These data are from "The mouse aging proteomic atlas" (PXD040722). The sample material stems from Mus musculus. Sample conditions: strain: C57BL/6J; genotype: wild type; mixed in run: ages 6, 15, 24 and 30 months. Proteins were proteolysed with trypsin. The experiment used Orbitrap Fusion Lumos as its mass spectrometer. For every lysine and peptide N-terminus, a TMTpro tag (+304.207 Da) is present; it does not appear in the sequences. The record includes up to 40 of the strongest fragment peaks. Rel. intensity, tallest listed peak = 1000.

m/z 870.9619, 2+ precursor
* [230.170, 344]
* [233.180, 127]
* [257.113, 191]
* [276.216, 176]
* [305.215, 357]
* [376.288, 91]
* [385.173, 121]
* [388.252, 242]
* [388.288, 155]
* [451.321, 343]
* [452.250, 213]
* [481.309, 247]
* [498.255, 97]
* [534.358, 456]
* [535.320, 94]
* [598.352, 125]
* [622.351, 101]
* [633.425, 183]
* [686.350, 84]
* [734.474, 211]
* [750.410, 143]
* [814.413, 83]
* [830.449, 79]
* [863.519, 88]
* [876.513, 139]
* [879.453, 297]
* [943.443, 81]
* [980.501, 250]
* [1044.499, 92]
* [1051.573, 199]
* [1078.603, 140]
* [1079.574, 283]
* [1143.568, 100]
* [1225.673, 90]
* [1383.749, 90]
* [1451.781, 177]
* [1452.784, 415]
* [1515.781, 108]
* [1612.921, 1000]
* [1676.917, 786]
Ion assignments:
305.215: tag ion
451.321: y1
452.250: b1
534.358: y2-CH4SO
535.320: b2-CH4SO
598.352: y2
622.351: b3-CH4SO
633.425: y3-CH4SO
686.350: b3
734.474: y4-CH4SO
750.410: b4-CH4SO
814.413: b4
863.519: y5-CH4SO
879.453: b5-CH4SO
943.443: b5
980.501: b6-CH4SO
1044.499: b6
1078.603: y7-CH4SO
1079.574: b7-CH4SO
1143.568: b7
1225.673: y8-CH4SO
Matches:
1. M[Oxidation]FSQETVM[Oxidation]K (0.90)
Theoretical neutral mass: 1739.9083 Da
Intensity explained: 44%
Protein's organism: Mus musculus
Neutral mass: 1739.909 Da
Order taken from the database: F2-S3